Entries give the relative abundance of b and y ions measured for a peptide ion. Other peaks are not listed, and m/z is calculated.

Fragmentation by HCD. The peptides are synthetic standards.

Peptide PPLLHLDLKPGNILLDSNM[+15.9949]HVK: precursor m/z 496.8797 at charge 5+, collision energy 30
1) MZ 147.113 INT 71 [y1]
2) MZ 195.113 INT 4 [b2]
3) MZ 246.181 INT 35 [y2]
4) MZ 265.641 INT 7 [y4++]
5) MZ 279.674 INT 61 [b5++]
6) MZ 308.197 INT 14 [b3]
7) MZ 322.663 INT 9 [y5++]
8) MZ 336.216 INT 11 [b6++]
9) MZ 366.179 INT 100 [y6++]
10) MZ 383.240 INT 35 [y3]
11) MZ 393.729 INT 40 [b7++]
12) MZ 394.573 INT 13 [b11+++]
13) MZ 421.281 INT 50 [b4]
14) MZ 423.692 INT 26 [y7++]
15) MZ 432.587 INT 15 [b12+++]
16) MZ 450.271 INT 12 [b8++]
17) MZ 470.282 INT 70 [b13+++]
18) MZ 480.234 INT 55 [y8++]
19) MZ 485.254 INT 32 [y13+++]
20) MZ 507.977 INT 47 [b14+++]
21) MZ 514.319 INT 13 [b9++]
22) MZ 527.952 INT 5 [y14+++]
23) MZ 530.276 INT 29 [y4]
24) MZ 536.776 INT 39 [y9++]
25) MZ 545.671 INT 17 [b15+++]
26) MZ 558.340 INT 58 [b5]
27) MZ 565.647 INT 7 [y15+++]
28) MZ 584.014 INT 41 [b16+++]
29) MZ 591.356 INT 27 [b11++]
30) MZ 593.318 INT 11 [y10++]
31) MZ 641.684 INT 11 [y17+++]
32) MZ 644.318 INT 18 [y5]
33) MZ 648.377 INT 42 [b12++]
34) MZ 650.340 INT 6 [y11++]
35) MZ 687.370 INT 17 [y18+++]
36) MZ 704.919 INT 92 [b13++]
37) MZ 725.065 INT 11 [y19+++]
38) MZ 727.377 INT 54 [y13++]
39) MZ 731.350 INT 49 [y6]
40) MZ 761.461 INT 40 [b14++]
41) MZ 786.451 INT 14 [b7]
42) MZ 791.424 INT 10 [y14++]
43) MZ 846.377 INT 90 [y7]
44) MZ 875.517 INT 13 [b16++]
45) MZ 899.535 INT 17 [b8]
46) MZ 959.461 INT 59 [y8]
47) MZ 1027.630 INT 10 [b9]
48) MZ 1072.546 INT 13 [y9]

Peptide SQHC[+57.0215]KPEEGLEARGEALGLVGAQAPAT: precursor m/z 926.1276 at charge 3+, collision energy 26
1) MZ 191.103 INT 4 [y2]
2) MZ 216.098 INT 2 [b2]
3) MZ 288.155 INT 100 [y3]
4) MZ 353.157 INT 5 [b3]
5) MZ 359.193 INT 22 [y4]
6) MZ 487.251 INT 3 [y5]
7) MZ 513.187 INT 6 [b4]
8) MZ 615.310 INT 3 [y7]
9) MZ 641.282 INT 9 [b5]
10) MZ 648.288 INT 1 [b11++]
11) MZ 714.378 INT 2 [y8]
12) MZ 761.857 INT 3 [b13++]
13) MZ 854.889 INT 3 [b15++]
14) MZ 890.408 INT 6 [b16++]
15) MZ 946.950 INT 9 [b17++]
16) MZ 975.460 INT 20 [b18++]
17) MZ 996.420 INT 1 [b8]
18) MZ 1032.002 INT 44 [b19++]
19) MZ 1068.550 INT 2 [y22++]
20) MZ 1081.537 INT 36 [b20++]
21) MZ 1110.047 INT 11 [b21++]
22) MZ 1145.566 INT 22 [b22++]
23) MZ 1209.595 INT 38 [b23++]
24) MZ 1245.114 INT 94 [b24++]
25) MZ 1254.669 INT 1 [y14]
26) MZ 1295.568 INT 2 [b11]

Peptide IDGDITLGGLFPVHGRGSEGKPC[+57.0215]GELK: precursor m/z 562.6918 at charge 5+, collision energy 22
1) MZ 147.113 INT 1 [y1]
2) MZ 229.118 INT 17 [b2]
3) MZ 260.197 INT 7 [y2]
4) MZ 286.140 INT 4 [b3]
5) MZ 352.176 INT 1 [y6++]
6) MZ 401.167 INT 12 [b4]
7) MZ 444.734 INT 2 [y8++]
8) MZ 446.261 INT 1 [y4]
9) MZ 458.898 INT 1 [y13+++]
10) MZ 504.584 INT 4 [y14+++]
11) MZ 514.251 INT 6 [b5]
12) MZ 537.607 INT 3 [y15+++]
13) MZ 550.298 INT 7 [b16+++]
14) MZ 569.306 INT 1 [b17+++]
15) MZ 569.958 INT 100 [y16+++]
16) MZ 581.282 INT 1 [y11++]
17) MZ 615.298 INT 12 [b6]
18) MZ 618.981 INT 43 [y17+++]
19) MZ 656.676 INT 6 [y18+++]
20) MZ 675.683 INT 17 [y19+++]
21) MZ 687.843 INT 1 [y13++]
22) MZ 694.690 INT 65 [y20+++]
23) MZ 703.344 INT 2 [y6]
24) MZ 728.383 INT 2 [b7]
25) MZ 732.385 INT 13 [y21+++]
26) MZ 756.373 INT 2 [y14++]
27) MZ 766.067 INT 9 [y22+++]
28) MZ 785.404 INT 1 [b8]
29) MZ 803.762 INT 1 [y23+++]
30) MZ 805.907 INT 1 [y15++]
31) MZ 842.425 INT 7 [b9]
32) MZ 854.433 INT 6 [y16++]
33) MZ 927.968 INT 1 [y17++]
34) MZ 955.509 INT 6 [b10]
35) MZ 1041.531 INT 1 [y20++]
36) MZ 1102.577 INT 1 [b22++]
37) MZ 1102.578 INT 1 [b11]

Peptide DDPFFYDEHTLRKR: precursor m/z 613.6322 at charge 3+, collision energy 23
1) MZ 175.119 INT 6 [y1]
2) MZ 231.061 INT 43 [b2]
3) MZ 303.214 INT 1 [y2]
4) MZ 328.114 INT 18 [b3]
5) MZ 337.227 INT 1 [y5++]
6) MZ 405.756 INT 5 [y6++]
7) MZ 470.278 INT 15 [y7++]
8) MZ 475.182 INT 12 [b4]
9) MZ 527.791 INT 16 [y8++]
10) MZ 609.323 INT 72 [y9++]
11) MZ 622.251 INT 8 [b5]
12) MZ 682.857 INT 95 [y10++]
13) MZ 756.391 INT 51 [y11++]
14) MZ 785.314 INT 1 [b6]
15) MZ 804.918 INT 100 [y12++]
16) MZ 832.889 INT 1 [b13++]
17) MZ 862.431 INT 1 [y13++]

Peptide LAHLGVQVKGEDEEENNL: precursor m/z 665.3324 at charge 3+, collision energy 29
1) MZ 132.102 INT 100 [y1]
2) MZ 246.145 INT 24 [y2]
3) MZ 322.187 INT 96 [b3]
4) MZ 435.271 INT 34 [b4]
5) MZ 492.293 INT 33 [b5]
6) MZ 566.827 INT 18 [b11++]
7) MZ 591.361 INT 53 [b6]
8) MZ 624.341 INT 50 [b12++]
9) MZ 688.862 INT 33 [b13++]
10) MZ 719.420 INT 50 [b7]
11) MZ 753.383 INT 56 [b14++]
12) MZ 817.905 INT 45 [b15++]
13) MZ 818.488 INT 49 [b8]
14) MZ 874.926 INT 21 [b16++]

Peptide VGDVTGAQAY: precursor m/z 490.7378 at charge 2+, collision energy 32
1) MZ 157.097 INT 8 [b2]
2) MZ 182.081 INT 100 [y1]
3) MZ 253.118 INT 15 [y2]
4) MZ 272.124 INT 22 [b3]
5) MZ 371.193 INT 4 [b4]
6) MZ 381.177 INT 4 [y3]
7) MZ 529.262 INT 9 [b6]
8) MZ 600.299 INT 11 [b7]
9) MZ 728.357 INT 7 [b8]

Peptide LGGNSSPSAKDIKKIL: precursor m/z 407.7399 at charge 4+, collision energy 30
1) MZ 132.102 INT 24 [y1]
2) MZ 171.113 INT 18 [b2]
3) MZ 187.144 INT 2 [y3++]
4) MZ 228.134 INT 9 [b3]
5) MZ 245.186 INT 23 [y2]
6) MZ 251.192 INT 2 [y4++]
7) MZ 307.734 INT 52 [y5++]
8) MZ 342.177 INT 12 [b4]
9) MZ 365.247 INT 1 [y6++]
10) MZ 371.573 INT 28 [y10+++]
11) MZ 373.281 INT 19 [y3]
12) MZ 429.209 INT 17 [b5]
13) MZ 429.295 INT 6 [y7++]
14) MZ 464.813 INT 11 [y8++]
15) MZ 467.608 INT 2 [y13+++]
16) MZ 499.619 INT 5 [b15+++]
17) MZ 501.376 INT 23 [y4]
18) MZ 505.623 INT 2 [y15+++]
19) MZ 508.329 INT 34 [y9++]
20) MZ 556.856 INT 100 [y10++]
21) MZ 600.372 INT 15 [y11++]
22) MZ 614.460 INT 5 [y5]
23) MZ 643.888 INT 14 [y12++]
24) MZ 692.383 INT 5 [b14++]
25) MZ 700.909 INT 6 [y13++]
26) MZ 729.487 INT 6 [y6]
27) MZ 857.582 INT 5 [y7]
28) MZ 928.619 INT 4 [y8]
29) MZ 1015.651 INT 4 [y9]

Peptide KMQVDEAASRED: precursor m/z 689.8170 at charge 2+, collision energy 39
1) MZ 134.045 INT 2 [y1]
2) MZ 260.143 INT 22 [b2]
3) MZ 263.087 INT 4 [y2]
4) MZ 388.201 INT 19 [b3]
5) MZ 419.188 INT 8 [y3]
6) MZ 487.270 INT 9 [b4]
7) MZ 506.221 INT 19 [y4]
8) MZ 558.777 INT 1 [b10++]
9) MZ 577.258 INT 31 [y5]
10) MZ 602.297 INT 6 [b5]
11) MZ 648.295 INT 62 [y6]
12) MZ 731.339 INT 5 [b6]
13) MZ 777.337 INT 100 [y7]
14) MZ 802.376 INT 2 [b7]
15) MZ 873.413 INT 2 [b8]
16) MZ 892.364 INT 88 [y8]
17) MZ 991.433 INT 67 [y9]
18) MZ 1119.491 INT 52 [y10]
19) MZ 1250.532 INT 46 [y11]

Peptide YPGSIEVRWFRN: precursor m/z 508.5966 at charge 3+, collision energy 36
1) MZ 133.061 INT 5 [y1]
2) MZ 261.123 INT 4 [b2]
3) MZ 436.230 INT 2 [y3]
4) MZ 439.243 INT 20 [y6++]
5) MZ 503.764 INT 5 [y7++]
6) MZ 560.307 INT 5 [y8++]
7) MZ 603.823 INT 16 [y9++]
8) MZ 622.310 INT 6 [y4]
9) MZ 632.333 INT 100 [y10++]
10) MZ 680.860 INT 44 [y11++]

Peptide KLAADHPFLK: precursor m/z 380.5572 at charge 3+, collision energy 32
1) MZ 147.113 INT 56 [y1]
2) MZ 242.186 INT 15 [b2]
3) MZ 252.663 INT 31 [y4++]
4) MZ 260.197 INT 51 [y2]
5) MZ 313.223 INT 3 [b3]
6) MZ 318.677 INT 7 [b6++]
7) MZ 321.192 INT 11 [y5++]
8) MZ 378.706 INT 7 [y6++]
9) MZ 384.261 INT 3 [b4]
10) MZ 407.265 INT 35 [y3]
11) MZ 414.224 INT 14 [y7++]
12) MZ 440.737 INT 5 [b8++]
13) MZ 449.743 INT 20 [y8++]
14) MZ 497.279 INT 1 [b9++]
15) MZ 499.287 INT 20 [b5]
16) MZ 504.318 INT 100 [y4]
17) MZ 506.285 INT 4 [y9++]
18) MZ 636.346 INT 27 [b6]
19) MZ 641.377 INT 16 [y5]
20) MZ 733.399 INT 1 [b7]
21) MZ 756.404 INT 12 [y6]
22) MZ 827.441 INT 21 [y7]
23) MZ 880.468 INT 4 [b8]
24) MZ 898.478 INT 16 [y8]

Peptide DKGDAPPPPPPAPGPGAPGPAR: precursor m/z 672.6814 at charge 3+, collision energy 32
1) MZ 175.119 INT 13 [y1]
2) MZ 244.129 INT 12 [b2]
3) MZ 292.637 INT 45 [b6++]
4) MZ 341.164 INT 76 [b7++]
5) MZ 361.701 INT 58 [y8++]
6) MZ 389.690 INT 66 [b8++]
7) MZ 438.217 INT 43 [b9++]
8) MZ 438.738 INT 84 [y10++]
9) MZ 486.743 INT 18 [b10++]
10) MZ 487.215 INT 33 [b5]
11) MZ 497.283 INT 59 [y5]
12) MZ 571.309 INT 41 [y13++]
13) MZ 584.267 INT 51 [b6]
14) MZ 619.836 INT 21 [y14++]
15) MZ 625.342 INT 14 [y7]
16) MZ 668.362 INT 19 [y15++]
17) MZ 681.320 INT 10 [b7]
18) MZ 722.394 INT 34 [y8]
19) MZ 778.373 INT 16 [b8]
20) MZ 779.416 INT 32 [y9]
21) MZ 875.426 INT 21 [b9]
22) MZ 876.469 INT 100 [y10]
23) MZ 947.506 INT 18 [y11]
24) MZ 1044.558 INT 51 [y12]
25) MZ 1140.568 INT 34 [b12]
26) MZ 1238.664 INT 9 [y14]

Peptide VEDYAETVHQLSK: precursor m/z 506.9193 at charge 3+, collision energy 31
1) MZ 147.113 INT 35 [y1]
2) MZ 229.118 INT 52 [b2]
3) MZ 234.145 INT 25 [y2]
4) MZ 306.677 INT 4 [y5++]
5) MZ 344.145 INT 10 [b3]
6) MZ 347.229 INT 8 [y3]
7) MZ 406.735 INT 8 [y7++]
8) MZ 471.256 INT 15 [y8++]
9) MZ 475.287 INT 16 [y4]
10) MZ 506.775 INT 100 [y9++]
11) MZ 588.306 INT 31 [y10++]
12) MZ 612.346 INT 41 [y5]
13) MZ 645.820 INT 84 [y11++]
14) MZ 710.341 INT 40 [y12++]
15) MZ 711.415 INT 15 [y6]
16) MZ 812.462 INT 39 [y7]
17) MZ 941.505 INT 29 [y8]
18) MZ 1012.542 INT 29 [y9]

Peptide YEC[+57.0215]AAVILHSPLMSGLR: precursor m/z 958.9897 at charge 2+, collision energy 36
1) MZ 175.119 INT 32 [y1]
2) MZ 293.113 INT 32 [b2]
3) MZ 453.144 INT 25 [b3]
4) MZ 524.181 INT 21 [b4]
5) MZ 595.218 INT 25 [b5]
6) MZ 694.286 INT 22 [b6]
7) MZ 773.434 INT 60 [y7]
8) MZ 860.466 INT 57 [y8]
9) MZ 997.525 INT 100 [y9]
10) MZ 1110.609 INT 63 [y10]
11) MZ 1223.693 INT 63 [y11]
12) MZ 1322.761 INT 36 [y12]

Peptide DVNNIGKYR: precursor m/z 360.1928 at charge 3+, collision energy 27
1) MZ 175.119 INT 8 [y1]
2) MZ 215.103 INT 11 [b2]
3) MZ 233.642 INT 2 [y3++]
4) MZ 262.153 INT 12 [y4++]
5) MZ 318.695 INT 7 [y5++]
6) MZ 329.146 INT 1 [b3]
7) MZ 338.182 INT 32 [y2]
8) MZ 375.716 INT 21 [y6++]
9) MZ 432.738 INT 93 [y7++]
10) MZ 443.188 INT 1 [b4]
11) MZ 466.277 INT 8 [y3]
12) MZ 482.272 INT 8 [y8++]
13) MZ 523.299 INT 100 [y4]
14) MZ 636.383 INT 35 [y5]
15) MZ 750.426 INT 8 [y6]
16) MZ 864.469 INT 1 [y7]